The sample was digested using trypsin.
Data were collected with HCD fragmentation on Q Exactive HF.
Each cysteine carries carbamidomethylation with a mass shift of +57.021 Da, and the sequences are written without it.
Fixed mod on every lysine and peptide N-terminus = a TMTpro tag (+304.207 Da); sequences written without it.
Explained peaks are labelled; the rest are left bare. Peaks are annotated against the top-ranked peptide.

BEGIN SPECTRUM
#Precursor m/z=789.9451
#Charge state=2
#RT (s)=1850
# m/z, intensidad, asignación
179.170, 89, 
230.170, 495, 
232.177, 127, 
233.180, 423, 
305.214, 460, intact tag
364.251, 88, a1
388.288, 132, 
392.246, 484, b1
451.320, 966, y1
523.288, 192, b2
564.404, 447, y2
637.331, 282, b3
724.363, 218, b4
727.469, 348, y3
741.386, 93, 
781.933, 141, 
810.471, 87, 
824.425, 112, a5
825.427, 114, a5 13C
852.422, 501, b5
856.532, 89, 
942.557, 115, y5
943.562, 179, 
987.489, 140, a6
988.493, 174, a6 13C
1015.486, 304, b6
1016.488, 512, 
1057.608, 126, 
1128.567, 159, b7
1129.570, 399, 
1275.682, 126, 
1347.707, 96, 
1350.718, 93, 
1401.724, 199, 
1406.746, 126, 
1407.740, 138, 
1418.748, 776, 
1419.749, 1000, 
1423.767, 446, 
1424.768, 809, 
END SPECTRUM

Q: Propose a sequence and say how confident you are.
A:
* SMNSQYLK [almost certain]

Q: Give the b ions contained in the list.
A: b1, b2, b3, b4, b5, b6 and b7.